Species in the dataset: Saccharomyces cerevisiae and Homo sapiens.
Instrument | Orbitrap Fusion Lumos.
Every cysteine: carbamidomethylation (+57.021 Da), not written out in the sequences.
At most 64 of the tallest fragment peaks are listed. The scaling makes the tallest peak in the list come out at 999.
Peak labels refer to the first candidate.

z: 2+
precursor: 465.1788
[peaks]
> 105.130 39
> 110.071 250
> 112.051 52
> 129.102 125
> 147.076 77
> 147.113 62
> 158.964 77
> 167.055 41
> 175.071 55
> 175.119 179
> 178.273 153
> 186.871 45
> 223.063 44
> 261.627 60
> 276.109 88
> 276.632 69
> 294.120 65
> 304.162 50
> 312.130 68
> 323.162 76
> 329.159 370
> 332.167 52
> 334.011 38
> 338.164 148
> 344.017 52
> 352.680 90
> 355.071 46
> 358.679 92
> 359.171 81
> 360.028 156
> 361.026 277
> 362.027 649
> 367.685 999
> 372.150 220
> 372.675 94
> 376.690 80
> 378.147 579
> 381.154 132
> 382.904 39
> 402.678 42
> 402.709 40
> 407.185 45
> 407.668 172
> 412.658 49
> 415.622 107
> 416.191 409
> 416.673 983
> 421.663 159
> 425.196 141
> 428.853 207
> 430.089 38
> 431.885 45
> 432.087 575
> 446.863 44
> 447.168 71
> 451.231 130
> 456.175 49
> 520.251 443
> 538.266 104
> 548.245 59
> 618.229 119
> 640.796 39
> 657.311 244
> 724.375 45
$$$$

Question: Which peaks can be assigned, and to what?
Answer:
y1: 175.119
y2: 304.162
y3: 451.231
y4: 618.229
y5 2+: 378.147
y6 2+: 421.663
b2: 175.071
b3: 312.130
y4-H3PO4: 520.251
y5-H3PO4: 657.311
y5-H3PO4 2+: 329.159
y6-H3PO4 2+: 372.675
y6-H2O 2+: 412.658
b3-H2O: 294.120
b4-H3PO4: 381.154
a2: 147.076
prec-H3PO4 2+: 416.191
prec-H2O 2+: 456.175
immonium H: 110.071

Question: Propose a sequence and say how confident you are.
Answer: SSHS(+79.97)FER (high, 99%)

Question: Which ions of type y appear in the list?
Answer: y1, y2, y3, y4, y5 and y6.